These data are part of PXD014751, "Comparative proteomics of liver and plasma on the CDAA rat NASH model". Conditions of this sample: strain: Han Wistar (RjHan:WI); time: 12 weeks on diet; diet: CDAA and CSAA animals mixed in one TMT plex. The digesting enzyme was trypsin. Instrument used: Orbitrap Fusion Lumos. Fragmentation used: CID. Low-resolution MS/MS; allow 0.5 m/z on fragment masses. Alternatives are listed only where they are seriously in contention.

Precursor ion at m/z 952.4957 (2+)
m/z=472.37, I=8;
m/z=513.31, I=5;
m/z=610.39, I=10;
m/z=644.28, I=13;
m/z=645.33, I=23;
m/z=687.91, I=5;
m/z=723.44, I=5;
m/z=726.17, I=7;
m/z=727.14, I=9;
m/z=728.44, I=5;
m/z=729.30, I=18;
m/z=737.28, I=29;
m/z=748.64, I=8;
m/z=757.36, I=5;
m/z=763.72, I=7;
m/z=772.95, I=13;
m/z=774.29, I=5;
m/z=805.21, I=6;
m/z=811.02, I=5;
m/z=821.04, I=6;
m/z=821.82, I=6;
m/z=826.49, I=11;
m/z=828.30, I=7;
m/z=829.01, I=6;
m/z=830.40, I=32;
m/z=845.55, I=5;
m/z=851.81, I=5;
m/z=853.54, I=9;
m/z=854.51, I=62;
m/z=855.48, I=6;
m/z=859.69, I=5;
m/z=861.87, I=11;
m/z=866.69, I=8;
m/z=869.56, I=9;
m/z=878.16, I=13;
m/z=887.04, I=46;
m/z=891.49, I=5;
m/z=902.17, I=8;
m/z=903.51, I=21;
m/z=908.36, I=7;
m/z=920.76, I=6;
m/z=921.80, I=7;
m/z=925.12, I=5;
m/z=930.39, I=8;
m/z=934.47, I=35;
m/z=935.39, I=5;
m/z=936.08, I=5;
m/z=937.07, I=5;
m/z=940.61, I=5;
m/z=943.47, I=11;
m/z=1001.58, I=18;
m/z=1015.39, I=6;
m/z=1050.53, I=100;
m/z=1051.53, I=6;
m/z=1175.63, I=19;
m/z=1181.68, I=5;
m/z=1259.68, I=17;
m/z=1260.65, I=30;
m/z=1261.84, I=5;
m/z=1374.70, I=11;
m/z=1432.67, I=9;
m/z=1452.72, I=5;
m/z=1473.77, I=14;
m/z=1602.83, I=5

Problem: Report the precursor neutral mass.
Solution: First m/z − 1.00728, then × 2: 1902.977 Da.

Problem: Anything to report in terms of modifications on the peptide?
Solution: Yes. Reportable: a TMT 6/10/11-plex tag on the N-terminus and oxidation on M7.

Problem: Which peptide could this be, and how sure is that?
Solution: [+229.1629]-NTSIEEM[+15.9949]PLNVADLI
Estimated confidence: 99%
Runners-up: n/a

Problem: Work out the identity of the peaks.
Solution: [(644.28, "y6"), (854.51, "y8"), (1001.58, "y9"), (1259.68, "y11"), (645.33, "b4"), (903.51, "b6"), (1050.53, "b7"), (1260.65, "b9"), (1374.70, "b10"), (1473.77, "b11"), (513.31, "y5-17"), (943.47, "precursor-18^2+"), (855.48, "y8 isotope"), (1051.53, "b7 isotope"), (1261.84, "b9 isotope")]

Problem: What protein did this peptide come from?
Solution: RNA helicase (Eif4a1, F7F7A6), residues 397 to 411; the same sequence is also encoded elsewhere (other genes: 1).

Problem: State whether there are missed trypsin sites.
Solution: There are none.

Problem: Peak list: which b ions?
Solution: b4, b6, b7, b9, b10 and b11.